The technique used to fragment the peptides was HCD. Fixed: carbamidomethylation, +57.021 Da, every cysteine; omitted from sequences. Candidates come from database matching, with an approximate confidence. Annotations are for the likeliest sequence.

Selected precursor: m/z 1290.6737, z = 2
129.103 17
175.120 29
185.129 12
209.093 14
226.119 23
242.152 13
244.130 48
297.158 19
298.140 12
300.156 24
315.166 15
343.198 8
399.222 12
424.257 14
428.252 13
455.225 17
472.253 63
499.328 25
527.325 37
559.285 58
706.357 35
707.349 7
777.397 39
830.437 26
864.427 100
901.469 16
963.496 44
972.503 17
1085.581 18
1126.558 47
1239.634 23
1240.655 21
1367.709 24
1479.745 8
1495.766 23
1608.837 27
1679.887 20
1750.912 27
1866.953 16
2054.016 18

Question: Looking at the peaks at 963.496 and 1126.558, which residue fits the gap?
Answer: A difference of 163.062 is observed; it matches tyrosine (Y), residue mass 163.063.

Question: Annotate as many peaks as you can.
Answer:
y1+ +R 175.120
y4+ +PAE 472.253
y5+ +S 559.285
y6+ +F 706.357
y7+ +A 777.397
y8+ +S 864.427
y9+ +V 963.496
y10+ +Y 1126.558
y11+ +L 1239.634
y12+ +Q 1367.709
y13+ +Q 1495.766
y14+ +L 1608.837
y15+ +A 1679.887
y16+ +A 1750.912
y19+ +STD 2054.016
b2+ +KD 244.130
b3+ +A 315.166
b4+ +L 428.252
b5+ +V 527.325
b8+ +STD 830.437
b9+ +A 901.469
b10+ +A 972.503
b11+ +L 1085.581
y4-NH3+ 455.225
b2-H2O+ 226.119
b3-H2O+ 297.158
b3-NH3+ 298.140
a5+ 499.328
internal AL 185.129
internal LQ 242.152
internal DAL 300.156
internal DALV 399.222

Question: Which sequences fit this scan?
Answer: KDALVSTDAALQQLYVSAFSPAER [secure]

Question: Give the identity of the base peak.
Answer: The identity of the m/z 864.427 peak is y8+: the last 8 residues (SAFSPAER), charge 1+.

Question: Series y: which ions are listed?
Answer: y1, y4, y5, y6, y7, y8, y9, y10, y11, y12, y13, y14, y15, y16 and y19.